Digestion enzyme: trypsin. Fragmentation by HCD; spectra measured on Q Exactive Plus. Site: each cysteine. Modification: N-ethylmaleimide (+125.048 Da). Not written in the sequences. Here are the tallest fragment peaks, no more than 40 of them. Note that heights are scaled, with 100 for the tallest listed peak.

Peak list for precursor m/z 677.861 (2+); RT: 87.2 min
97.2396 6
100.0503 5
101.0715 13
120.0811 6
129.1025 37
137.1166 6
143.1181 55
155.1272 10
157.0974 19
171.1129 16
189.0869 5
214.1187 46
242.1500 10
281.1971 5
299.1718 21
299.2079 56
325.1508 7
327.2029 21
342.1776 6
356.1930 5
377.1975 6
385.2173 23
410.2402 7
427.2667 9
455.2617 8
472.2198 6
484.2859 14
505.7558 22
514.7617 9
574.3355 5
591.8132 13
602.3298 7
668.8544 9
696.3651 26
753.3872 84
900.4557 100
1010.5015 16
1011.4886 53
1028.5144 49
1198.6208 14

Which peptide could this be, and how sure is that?
- GVGIQFGPDVTEK[+8.0142] (prob. 99%)

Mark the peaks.
155.1272	y1 +K[+8.0142]
385.2173	y3 +TE
484.2859	y4 +V
696.3651	y6 +PD
753.3872	y7 +G
377.1975	y7^2+
900.4557	y8 +F
1028.5144	y9 +Q
514.7617	y9^2+
1198.6208	y11 +GI
157.0974	b2 +GV
214.1187	b3 +G
327.2029	b4 +I
455.2617	b5 +Q
602.3298	b6 +F
137.1166	y1-H2O
1010.5015	y9-H2O
1011.4886	y9-NH3
505.7558	y9-H2O^2+
129.1025	a2
299.2079	a4
427.2667	a5
574.3355	a6
668.8544	prec-H2O^2+
143.1181	internal-GI-CO
171.1129	internal-GI
242.1500	internal-IQ
299.1718	internal-GIQ
101.0715	immonium Q
120.0811	immonium F